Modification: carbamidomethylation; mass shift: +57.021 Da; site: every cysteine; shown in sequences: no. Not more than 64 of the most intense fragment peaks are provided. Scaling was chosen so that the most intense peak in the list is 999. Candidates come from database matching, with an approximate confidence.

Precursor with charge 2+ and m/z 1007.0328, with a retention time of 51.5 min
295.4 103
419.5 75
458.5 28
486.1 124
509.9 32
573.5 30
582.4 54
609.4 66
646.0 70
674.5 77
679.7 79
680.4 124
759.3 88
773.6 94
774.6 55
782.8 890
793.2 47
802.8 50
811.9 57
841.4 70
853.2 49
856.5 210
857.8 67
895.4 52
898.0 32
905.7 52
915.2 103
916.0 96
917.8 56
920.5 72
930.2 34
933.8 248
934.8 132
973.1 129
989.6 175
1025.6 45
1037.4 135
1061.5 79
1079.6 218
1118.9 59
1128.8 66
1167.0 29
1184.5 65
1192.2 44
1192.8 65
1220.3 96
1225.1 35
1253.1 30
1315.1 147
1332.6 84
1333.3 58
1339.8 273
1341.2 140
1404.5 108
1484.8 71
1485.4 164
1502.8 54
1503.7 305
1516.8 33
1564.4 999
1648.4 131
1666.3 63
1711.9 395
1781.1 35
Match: STIFPQFIGQTIAVYDGR
Confidence in the match: confident, 99%
Mods: none
Precursor error: +7.1 ppm
Bond coverage: 8 of 17
Organism: Trichococcus patagoniensis
Precursor neutral mass: 2012.051 Da
Explained peaks: 609.4 [y(5)]; 674.5 [b(6)]; 680.4 [y(6)]; 782.8 [y(14)²⁺]; 856.5 [y(15)²⁺]; 1061.5 [y(10)-H2O]; 1079.6 [y(10)]; 1220.3 [b(11)]; 1339.8 [y(12)]; 1404.5 [b(13)]; 1503.7 [b(14)]; 1564.4 [y(14)]; 1711.9 [y(15)]

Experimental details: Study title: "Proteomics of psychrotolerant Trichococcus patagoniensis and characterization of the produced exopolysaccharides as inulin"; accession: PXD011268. Sample source (organism): Trichococcus patagoniensis. Recorded for this sample: strain: DSM 18806T; material: cells; treatment: growth at 30 °C; extract: French press lysate, in-gel tryptic digest; fraction: gel slice d. Digestion protease: trypsin. Instrument used: LTQ Orbitrap. Fragmentation used: CID. The fragment scans are low resolution (about ±0.5 m/z).